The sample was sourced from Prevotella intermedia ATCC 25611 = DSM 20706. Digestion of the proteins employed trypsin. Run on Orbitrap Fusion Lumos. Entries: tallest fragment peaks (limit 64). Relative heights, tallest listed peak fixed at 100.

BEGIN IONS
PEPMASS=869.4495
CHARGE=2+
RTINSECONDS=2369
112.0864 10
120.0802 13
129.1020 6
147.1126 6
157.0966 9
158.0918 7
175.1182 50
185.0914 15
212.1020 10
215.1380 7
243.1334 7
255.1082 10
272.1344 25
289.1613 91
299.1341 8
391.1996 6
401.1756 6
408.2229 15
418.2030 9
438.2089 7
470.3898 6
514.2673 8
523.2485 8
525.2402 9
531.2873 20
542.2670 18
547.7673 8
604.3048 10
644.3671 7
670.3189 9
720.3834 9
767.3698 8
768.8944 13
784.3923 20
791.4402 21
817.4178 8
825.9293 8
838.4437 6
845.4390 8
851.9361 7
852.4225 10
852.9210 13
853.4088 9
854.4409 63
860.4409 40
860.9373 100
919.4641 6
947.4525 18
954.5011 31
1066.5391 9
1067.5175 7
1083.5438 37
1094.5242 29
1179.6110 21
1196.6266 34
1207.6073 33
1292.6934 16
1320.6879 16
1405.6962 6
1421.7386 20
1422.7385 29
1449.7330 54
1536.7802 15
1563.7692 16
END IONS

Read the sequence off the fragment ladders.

The precursor ion (m/z 869.4495, charge 2+) has a neutral mass of 1736.884 Da.

Start at 19.018 (water plus a proton) and follow the y series from the C-terminus:
y1 175.1182: +156.1004 = R
y2 289.1613: +114.0431 = N
y3 418.2030: +129.0417 = E
y4 531.2873: +113.0843 = L/I
y5 644.3671: +113.0798 = L/I
y6 791.4402: +147.0731 = F
y7 954.5011: +163.0609 = Y
y8 1083.5438: +129.0427 = E
y9 1196.6266: +113.0828 = L/I
From the final y ion to the whole peptide (MH+): 541.27 = residues left unassigned

b-ion series, N-terminus onward, starting at 1.007 (a proton):
b2 185.0914: +184.0841 = perhaps P + S (order unknown)
b3 299.1341: +114.0427 = N
b5 542.2670: +243.1329 = perhaps D + K, or R + S (order unknown)
b7 784.3923: +242.1253 = perhaps E + L/I, or K + N (order unknown)
b8 947.4525: +163.0602 = Y
b9 1094.5242: +147.0717 = F
b10 1207.6073: +113.0831 = L/I
b11 1320.6879: +113.0806 = L/I
b12 1449.7330: +129.0451 = E
b13 1563.7692: +114.0362 = N
Gap between the last b ion and the whole peptide (MH+, less water): 156.11 = R

Together the steps give (184.0841 Da)N(243.1329 Da)LEYFLLENR, with each open stretch written as its mass. Any L could be I.

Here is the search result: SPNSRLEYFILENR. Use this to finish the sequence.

184.0841: SP, 184.085 by calculation
243.1329: SR, 243.133 by calculation
Its calculated mass is 1736.885 Da, and the precursor gives 1736.884.

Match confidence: 99%
Annotation:
112.0864 → immonium R-NH3
120.0802 → immonium F
157.0966 → a2
158.0918 → y1-NH3
175.1182 → y1
185.0914 → b2
212.1020 → int. PN
215.1380 → int. LE-CO
243.1334 → int. LE
272.1344 → y2-NH3
289.1613 → y2
299.1341 → b3
401.1756 → y3-NH3
418.2030 → y3
525.2402 → b5-NH3
531.2873 → y4
542.2670 → b5
547.7673 → b9++
604.3048 → b10++
644.3671 → y5
720.3834 → y11++
767.3698 → b7-NH3
768.8944 → y12-NH3++
784.3923 → b7
791.4402 → y6
817.4178 → y13-NH3++
825.9293 → y13++
860.4409 → parent-H2O++
860.9373 → parent-NH3++
919.4641 → a8
947.4525 → b8
954.5011 → y7
1083.5438 → y8
1094.5242 → b9
1179.6110 → y9-NH3
1196.6266 → y9
1207.6073 → b10
1292.6934 → a11
1320.6879 → b11
1421.7386 → y11-H2O
1422.7385 → y11-NH3
1449.7330 → b12
1536.7802 → y12-NH3
1563.7692 → b13